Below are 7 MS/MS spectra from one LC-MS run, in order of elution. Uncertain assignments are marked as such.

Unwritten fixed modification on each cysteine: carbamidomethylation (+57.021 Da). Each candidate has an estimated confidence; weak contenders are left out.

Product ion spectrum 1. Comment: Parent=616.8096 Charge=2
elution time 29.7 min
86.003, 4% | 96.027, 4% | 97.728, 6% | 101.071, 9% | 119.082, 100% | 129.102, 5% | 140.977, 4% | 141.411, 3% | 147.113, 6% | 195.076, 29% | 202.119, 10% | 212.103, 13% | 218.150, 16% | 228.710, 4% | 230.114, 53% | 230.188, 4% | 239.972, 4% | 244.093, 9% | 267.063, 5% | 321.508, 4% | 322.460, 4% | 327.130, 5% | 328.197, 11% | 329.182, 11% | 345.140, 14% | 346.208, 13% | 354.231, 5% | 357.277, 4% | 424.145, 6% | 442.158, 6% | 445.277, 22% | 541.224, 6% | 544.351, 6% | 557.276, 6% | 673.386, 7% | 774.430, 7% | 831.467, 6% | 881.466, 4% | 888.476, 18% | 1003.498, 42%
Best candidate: TQDGGTEVVQAK (firm)
Observed mass: 1231.605 Da
Labelled peaks: immonium Q at 101.071, y1-H2O at 129.102, y1 at 147.113, a2 at 202.119, b2-H2O at 212.103, y2 at 218.150, b2 at 230.114, int QD at 244.093, b3-H2O at 327.130, y6-H2O 2+ at 328.197, y3-NH3 at 329.182, b3 at 345.140, y3 at 346.208, b5-NH3 at 442.158, y4 at 445.277, y5 at 544.351, y11-H2O 2+ at 557.276, y6 at 673.386, y7 at 774.430, y8 at 831.467, y9 at 888.476, y10 at 1003.498

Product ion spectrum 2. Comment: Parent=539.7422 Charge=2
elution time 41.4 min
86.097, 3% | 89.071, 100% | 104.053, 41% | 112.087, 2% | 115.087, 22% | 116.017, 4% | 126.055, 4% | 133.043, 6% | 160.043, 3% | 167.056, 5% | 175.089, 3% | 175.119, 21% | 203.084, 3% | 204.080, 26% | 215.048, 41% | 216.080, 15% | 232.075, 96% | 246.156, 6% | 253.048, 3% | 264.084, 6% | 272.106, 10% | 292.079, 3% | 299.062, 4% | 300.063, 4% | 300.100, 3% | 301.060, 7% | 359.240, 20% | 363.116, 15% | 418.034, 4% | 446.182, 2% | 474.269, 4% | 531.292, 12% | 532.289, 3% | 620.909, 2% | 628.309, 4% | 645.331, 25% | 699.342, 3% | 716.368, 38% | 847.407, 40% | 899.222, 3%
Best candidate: ACMANGDLAR (firm)
Protein: Large ribosomal subunit protein uL4 C-terminal domain-containing protein (CHLRE_09g397697v5, A8J0I0); Observed mass: 1077.470 Da
Labelled peaks: immonium L/I at 86.097, immonium M at 104.053, immonium R-NH3 at 112.087, immonium C(cam) at 133.043, int MA-CO at 175.089, y1 at 175.119, int MA at 203.084, a2 at 204.080, b2 at 232.075, y2 at 246.156, int CM-CO at 264.084, int CM at 292.079, y3 at 359.240, b3 at 363.116, y4 at 474.269, y5 at 531.292, y6-NH3 at 628.309, y6 at 645.331, y7-NH3 at 699.342, y7 at 716.368, y8 at 847.407

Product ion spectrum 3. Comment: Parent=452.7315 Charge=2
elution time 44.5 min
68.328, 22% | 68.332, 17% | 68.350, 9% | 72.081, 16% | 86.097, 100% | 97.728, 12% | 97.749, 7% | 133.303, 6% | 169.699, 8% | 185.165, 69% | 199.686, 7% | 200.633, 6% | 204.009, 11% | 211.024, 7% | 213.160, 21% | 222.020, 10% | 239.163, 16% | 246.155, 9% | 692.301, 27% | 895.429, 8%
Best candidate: IVAMDEAR (fair)
Observed mass: 903.448 Da
Labelled peaks: immonium V at 72.081, immonium L/I at 86.097, a2 at 185.165, b2 at 213.160, y2 at 246.155, y6 at 692.301

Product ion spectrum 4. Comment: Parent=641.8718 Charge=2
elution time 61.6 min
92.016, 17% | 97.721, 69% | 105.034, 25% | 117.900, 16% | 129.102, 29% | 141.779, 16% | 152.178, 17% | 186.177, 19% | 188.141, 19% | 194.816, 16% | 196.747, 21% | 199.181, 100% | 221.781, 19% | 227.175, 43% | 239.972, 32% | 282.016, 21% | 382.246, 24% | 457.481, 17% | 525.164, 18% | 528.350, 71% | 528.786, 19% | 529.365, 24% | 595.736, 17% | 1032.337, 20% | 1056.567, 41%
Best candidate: LLNDDLAPGVKK (tentative)
Observed mass: 1281.729 Da
Labelled peaks: y1-H2O at 129.102, a2 at 199.181, b2 at 227.175, int PGVK at 382.246, y5 at 528.350, y10 2+ at 528.786, y10 at 1056.567

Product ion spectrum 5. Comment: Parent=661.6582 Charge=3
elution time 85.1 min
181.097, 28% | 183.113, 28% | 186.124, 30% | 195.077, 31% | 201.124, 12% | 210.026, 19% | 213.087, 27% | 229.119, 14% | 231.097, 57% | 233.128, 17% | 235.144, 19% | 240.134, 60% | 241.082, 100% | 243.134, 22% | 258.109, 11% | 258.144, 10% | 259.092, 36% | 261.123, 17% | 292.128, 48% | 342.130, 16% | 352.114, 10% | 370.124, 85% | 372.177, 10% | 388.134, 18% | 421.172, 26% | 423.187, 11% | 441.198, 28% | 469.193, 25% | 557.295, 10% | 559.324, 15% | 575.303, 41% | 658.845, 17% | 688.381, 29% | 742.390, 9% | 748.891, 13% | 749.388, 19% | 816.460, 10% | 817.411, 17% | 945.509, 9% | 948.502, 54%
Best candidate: EEEVYQEKPYIGKEEL (good)
Protein: 40S ribosomal protein S3 (CHLRE_02g102250v5, A0A2K3E2C7); Observed mass: 1981.953 Da
Labelled peaks: int GK at 186.124, int EV-CO at 201.124, int EV at 229.119, a2 at 231.097, int PY-CO at 233.128, int EK-H2O at 240.134, b2-H2O at 241.082, y2-H2O at 243.134, int QE at 258.109, int EK at 258.144, b2 at 259.092, int PY at 261.123, int YQ at 292.128, b3-H2O at 370.124, y3-H2O at 372.177, b3 at 388.134, int YQE at 421.172, b4-H2O at 469.193, y5-H2O at 557.295, int PYIGK at 559.324, y5 at 575.303, y11-NH3 2+ at 658.845, y6 at 688.381, y8 at 948.502

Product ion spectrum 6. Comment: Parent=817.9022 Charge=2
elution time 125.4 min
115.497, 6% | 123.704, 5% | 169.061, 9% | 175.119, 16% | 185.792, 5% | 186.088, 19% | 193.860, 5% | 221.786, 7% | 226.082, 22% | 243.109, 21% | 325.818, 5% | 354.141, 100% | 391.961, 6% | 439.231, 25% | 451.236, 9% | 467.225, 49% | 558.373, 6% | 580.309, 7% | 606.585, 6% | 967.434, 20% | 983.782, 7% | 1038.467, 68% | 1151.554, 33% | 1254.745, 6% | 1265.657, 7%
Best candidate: ANGQIIACNEIFER (firm)
Protein: 60S ribosomal protein L18a (CHLRE_01g047750v5, A8HN50); Observed mass: 1633.790 Da
Labelled peaks: b2-NH3 at 169.061, y1 at 175.119, b2 at 186.088, b3-NH3 at 226.082, b3 at 243.109, b4-NH3 at 354.141, y3 at 451.236, b5-NH3 at 467.225, b6-NH3 at 580.309, y7 at 967.434, y8 at 1038.467, y9 at 1151.554

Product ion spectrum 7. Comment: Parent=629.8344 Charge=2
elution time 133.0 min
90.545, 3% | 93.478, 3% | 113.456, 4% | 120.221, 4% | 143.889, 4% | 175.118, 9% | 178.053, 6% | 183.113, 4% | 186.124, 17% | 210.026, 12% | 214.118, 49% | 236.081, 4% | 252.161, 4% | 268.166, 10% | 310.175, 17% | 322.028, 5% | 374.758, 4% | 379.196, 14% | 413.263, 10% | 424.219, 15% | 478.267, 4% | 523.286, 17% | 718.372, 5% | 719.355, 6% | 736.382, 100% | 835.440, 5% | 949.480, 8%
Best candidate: (pyro)-QVVNVPSFMVR (good)
Observed mass: 1257.654 Da
Labelled peaks: y1 at 175.118, a2 at 183.113, int VN-CO at 186.124, int VN at 214.118, b3 at 310.175, b4 at 424.219, b5 at 523.286, y6-H2O at 718.372, y6-NH3 at 719.355, y6 at 736.382, y7 at 835.440, y8 at 949.480

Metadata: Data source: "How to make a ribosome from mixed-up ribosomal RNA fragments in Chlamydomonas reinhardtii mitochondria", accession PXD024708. Derived from Chlamydomonas reinhardtii. Enzymatic digestion was performed using trypsin. Acquired on Q Exactive.